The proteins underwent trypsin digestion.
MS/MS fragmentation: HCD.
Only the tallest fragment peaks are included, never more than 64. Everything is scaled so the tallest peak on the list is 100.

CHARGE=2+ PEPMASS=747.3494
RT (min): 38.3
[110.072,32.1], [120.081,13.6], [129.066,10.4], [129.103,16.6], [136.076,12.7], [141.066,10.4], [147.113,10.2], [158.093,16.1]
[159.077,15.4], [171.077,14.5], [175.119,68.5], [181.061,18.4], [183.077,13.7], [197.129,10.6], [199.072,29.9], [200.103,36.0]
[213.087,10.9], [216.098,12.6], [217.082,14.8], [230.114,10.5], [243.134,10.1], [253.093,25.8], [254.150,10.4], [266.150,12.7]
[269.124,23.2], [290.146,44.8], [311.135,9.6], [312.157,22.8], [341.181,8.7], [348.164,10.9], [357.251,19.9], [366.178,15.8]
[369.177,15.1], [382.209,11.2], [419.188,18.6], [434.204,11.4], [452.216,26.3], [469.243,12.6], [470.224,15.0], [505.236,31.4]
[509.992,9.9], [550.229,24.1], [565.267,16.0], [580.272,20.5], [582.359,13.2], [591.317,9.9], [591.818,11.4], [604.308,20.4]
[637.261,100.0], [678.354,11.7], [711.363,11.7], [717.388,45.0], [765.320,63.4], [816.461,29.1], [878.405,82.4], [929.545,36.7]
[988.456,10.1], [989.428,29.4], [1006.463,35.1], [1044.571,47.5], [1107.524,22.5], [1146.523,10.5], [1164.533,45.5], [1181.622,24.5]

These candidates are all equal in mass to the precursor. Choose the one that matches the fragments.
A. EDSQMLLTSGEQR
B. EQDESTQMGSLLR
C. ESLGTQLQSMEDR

Answer: C
Matched ions (b and y): 1 for A, 1 for B and 10 for C.

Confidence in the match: 99%
Labelled peaks:
* 637.261 = y5
* 878.405 = y7
* 175.119 = y1
* 765.320 = y6
* 1164.533 = y10
* 290.146 = y2
* 1006.463 = y8
* 199.072 = b2-18
* 989.428 = y8-17
* 550.229 = y4
* 312.157 = b3-18
* 419.188 = y3
* 158.093 = y1-17
* 159.077 = int GT
* 369.177 = b4-18
* 470.224 = b5-18
* 217.082 = b2
* 216.098 = int QS
* 711.363 = b7-18
* 230.114 = int TQ
* 1146.523 = y10-18
* 141.066 = int GT-18
* 988.456 = y8-18